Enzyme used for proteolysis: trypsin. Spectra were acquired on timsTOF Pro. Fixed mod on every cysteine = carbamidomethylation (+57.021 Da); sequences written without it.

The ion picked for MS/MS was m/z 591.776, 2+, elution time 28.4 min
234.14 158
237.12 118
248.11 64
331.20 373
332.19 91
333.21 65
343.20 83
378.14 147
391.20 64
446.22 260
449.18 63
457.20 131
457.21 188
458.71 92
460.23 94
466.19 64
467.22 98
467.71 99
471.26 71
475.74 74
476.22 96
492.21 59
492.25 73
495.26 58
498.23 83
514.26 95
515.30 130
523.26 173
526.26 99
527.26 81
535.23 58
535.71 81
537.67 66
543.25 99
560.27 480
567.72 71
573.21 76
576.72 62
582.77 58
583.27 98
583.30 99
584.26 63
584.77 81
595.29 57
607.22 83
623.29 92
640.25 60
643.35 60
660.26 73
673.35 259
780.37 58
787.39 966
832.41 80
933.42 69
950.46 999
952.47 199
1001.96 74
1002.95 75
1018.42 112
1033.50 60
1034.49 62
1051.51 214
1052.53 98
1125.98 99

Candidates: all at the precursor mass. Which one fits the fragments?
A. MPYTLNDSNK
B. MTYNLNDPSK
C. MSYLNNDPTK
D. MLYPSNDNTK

B, that is, MTYNLNDPSK. Matched b and y ion counts: 2 for A, 11 for B, 2 for C and 2 for D.

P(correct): 99%
What each peak is: 234.14: y(2), 331.20: y(3), 446.22: y(4), 560.27: y(5), 673.35: y(6), 787.39: y(7), 950.46: y(8), 475.74: y(8)++, 1051.51: y(9), 526.26: y(9)++, 623.29: b(5), 543.25: y(5)-NH3, 933.42: y(8)-NH3, 467.22: y(8)-NH3++, 1033.50: y(9)-H2O, 1034.49: y(9)-NH3, 378.14: b(3)-H2O, 1018.42: b(9)-H2O, 595.29: a(5), 582.77: parent-H2O++, 583.27: parent-NH3++, 391.20: int YNL, 457.21: int NLND